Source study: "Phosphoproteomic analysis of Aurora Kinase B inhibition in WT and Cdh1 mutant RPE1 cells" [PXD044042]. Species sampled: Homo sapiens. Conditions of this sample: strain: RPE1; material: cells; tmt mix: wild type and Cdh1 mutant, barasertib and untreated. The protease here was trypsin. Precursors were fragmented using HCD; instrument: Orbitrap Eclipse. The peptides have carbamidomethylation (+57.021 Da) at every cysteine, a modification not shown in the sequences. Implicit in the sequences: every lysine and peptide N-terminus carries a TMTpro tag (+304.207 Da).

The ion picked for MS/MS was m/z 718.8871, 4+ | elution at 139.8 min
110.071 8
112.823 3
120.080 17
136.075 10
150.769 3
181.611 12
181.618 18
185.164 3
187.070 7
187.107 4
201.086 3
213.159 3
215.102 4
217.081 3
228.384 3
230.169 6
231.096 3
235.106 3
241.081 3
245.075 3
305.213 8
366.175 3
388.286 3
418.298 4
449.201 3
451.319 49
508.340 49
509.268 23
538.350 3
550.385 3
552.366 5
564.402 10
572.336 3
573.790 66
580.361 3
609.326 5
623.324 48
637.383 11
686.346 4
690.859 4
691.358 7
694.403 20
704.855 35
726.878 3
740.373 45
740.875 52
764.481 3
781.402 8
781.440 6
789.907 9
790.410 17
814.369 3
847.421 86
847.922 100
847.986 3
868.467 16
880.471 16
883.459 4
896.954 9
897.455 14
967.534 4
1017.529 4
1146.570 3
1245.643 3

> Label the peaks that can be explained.
451.319 [y1 +K] | 508.340 [y2 +G] | 637.383 [y3 +E] | 694.403 [y4 +G] | 781.440 [y5 +S] | 868.467 [y6 +S] | 967.534 [y7 +V] | 781.402 [b4] | 880.471 [b5 +V] | 1017.529 [b6 +H] | 509.268 [b6++] | 1146.570 [b7 +E] | 573.790 [b7++] | 1245.643 [b8 +V] | 623.324 [b8++] | 704.855 [b9++ +Y] | 740.373 [b10++ +A] | 789.907 [b11++ +V] | 847.421 [b12++ +D] | 896.954 [b13++ +V] | 185.164 [internal VL-CO] | 187.070 [internal GE] | 187.107 [internal VS] | 213.159 [internal VL] | 215.102 [internal VD] | 235.106 [internal YA] | 366.175 [internal EVH] | 449.201 [internal YAVD] | 110.071 [imm(H)] | 120.080 [imm(F)] | 136.075 [imm(Y)] | 305.213 [cleaved tag] | 740.875 [b10++ iso1] | 790.410 [b11++ iso1] | 847.922 [b12++ iso1] | 897.455 [b13++ iso1]

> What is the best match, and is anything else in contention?
AEFEVHEVYAVDVLVSSGEGK
Probability correct: 99%

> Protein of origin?
Proliferation-associated protein 2G4 (PA2G4, Q9UQ80), residues 216 to 236.